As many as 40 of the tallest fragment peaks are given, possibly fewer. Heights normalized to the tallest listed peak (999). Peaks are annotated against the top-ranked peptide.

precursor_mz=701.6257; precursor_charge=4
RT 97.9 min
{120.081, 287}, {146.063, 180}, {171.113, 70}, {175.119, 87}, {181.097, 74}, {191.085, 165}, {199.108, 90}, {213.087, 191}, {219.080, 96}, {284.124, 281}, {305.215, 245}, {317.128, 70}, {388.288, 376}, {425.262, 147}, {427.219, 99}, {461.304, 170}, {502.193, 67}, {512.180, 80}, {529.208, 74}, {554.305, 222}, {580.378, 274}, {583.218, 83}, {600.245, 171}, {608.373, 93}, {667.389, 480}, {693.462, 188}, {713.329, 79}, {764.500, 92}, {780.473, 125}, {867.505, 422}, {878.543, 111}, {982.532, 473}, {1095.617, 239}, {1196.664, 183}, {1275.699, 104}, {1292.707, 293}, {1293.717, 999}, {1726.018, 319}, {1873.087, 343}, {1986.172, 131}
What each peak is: imm(F) = 120.081; internal PT-CO = 171.113; y1 = 175.119; internal PT-H2O = 181.097; a2 = 191.085; internal PT = 199.108; internal PD = 213.087; b2 = 219.080; internal PDA = 284.124; whole tag = 305.215; internal AMN = 317.128; y3 = 425.262; internal PTID = 427.219; b5 = 502.193; internal PDAMN = 529.208; y4 = 554.305; internal FK(tmtpro) = 580.378; internal PDAMNA = 600.245; y5 = 667.389; internal LFK(tmtpro) = 693.462; internal ALFK(tmtpro) = 764.500; y6 = 780.473; y7 = 867.505; y8 = 982.532; y9 = 1095.617; y10 = 1196.664; y11-H2O = 1275.699; y11 = 1293.717; y12 = 1726.018; y13 = 1873.087; y14 = 1986.172
Ranked matches:
1) MSPDAMNALFK(tmtpro)PTIDSIIEHLR, confident
PTMs: a TMTpro tag on K11
Elemental formula: C118[13C]7H204N30[15N]2O36S2
Mass error: +0.1 ppm
Explained intensity: 82%
Cleavages seen: 15 of 21
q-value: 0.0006
Protein match: Heat shock 70 kDa protein 12A (Hspa12a, A0A8I6A691)
Residues: 459-480
Organism: Rattus norvegicus
Neutral mass: 2802.474 Da

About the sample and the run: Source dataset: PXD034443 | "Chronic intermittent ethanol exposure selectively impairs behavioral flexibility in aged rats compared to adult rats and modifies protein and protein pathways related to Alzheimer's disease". The sample was obtained from Rattus norvegicus. Recorded for this sample: material: hippocampus; time: young adult (8 weeks old at start); tmt mix: ethanol gavage and water gavage rats; fraction: 13. Peptides were generated by digestion with trypsin. Analysis was carried out on Q Exactive HF.